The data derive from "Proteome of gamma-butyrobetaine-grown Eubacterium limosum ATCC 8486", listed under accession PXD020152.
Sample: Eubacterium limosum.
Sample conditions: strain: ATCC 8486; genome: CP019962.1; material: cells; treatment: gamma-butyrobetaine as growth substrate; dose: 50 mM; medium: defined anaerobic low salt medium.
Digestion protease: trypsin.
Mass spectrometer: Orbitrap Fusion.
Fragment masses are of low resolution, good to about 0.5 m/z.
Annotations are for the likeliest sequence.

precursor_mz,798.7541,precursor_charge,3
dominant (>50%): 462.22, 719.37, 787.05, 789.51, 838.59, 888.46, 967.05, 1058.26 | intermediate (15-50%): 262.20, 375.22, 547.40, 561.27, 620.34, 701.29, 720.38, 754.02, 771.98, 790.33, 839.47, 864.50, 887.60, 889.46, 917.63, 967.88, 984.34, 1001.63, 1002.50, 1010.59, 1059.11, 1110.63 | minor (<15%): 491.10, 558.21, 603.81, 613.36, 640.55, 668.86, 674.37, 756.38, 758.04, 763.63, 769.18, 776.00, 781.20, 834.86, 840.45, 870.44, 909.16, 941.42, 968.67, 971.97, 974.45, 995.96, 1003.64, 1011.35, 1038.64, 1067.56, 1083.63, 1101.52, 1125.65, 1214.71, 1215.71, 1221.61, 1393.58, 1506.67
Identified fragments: 262.20: y(2), 375.22: y(3), 462.22: y(4), 561.27: y(5), 674.37: y(6), 789.51: y(7), 888.46: y(8), 1001.63: y(9), 838.59: y(15)++, 491.10: b(4), 620.34: b(5), 719.37: b(6), 1221.61: b(10), 1393.58: b(12), 1506.67: b(13), 754.02: b(13)++, 917.63: b(16)++, 967.05: b(17)++, 1010.59: b(18)++, 1110.63: b(20)++, 870.44: y(8)-H2O, 701.29: b(6)-H2O, 1101.52: b(20)-H2O++, 668.86: y(12)++ or b(11)++, 1058.26: b(19)-H2O++ or b(9), 720.38: b(6) iso1, 790.33: y(7) iso1, 889.46: y(8) iso1, 1002.50: y(9) iso1
Suggested sequence: LFETEVPEIYDGIVDIVSISR
Match confidence: 99%
Formula: C109H172N24O36
Calculated mass: 2393.2366 Da
Precursor error: +1.6 ppm
Intensity explained: 68%
Cleavages seen: 13 of 20
Species: Eubacterium limosum
Residues the ladder does not order: L1-T4, P7-Y10, D11-G12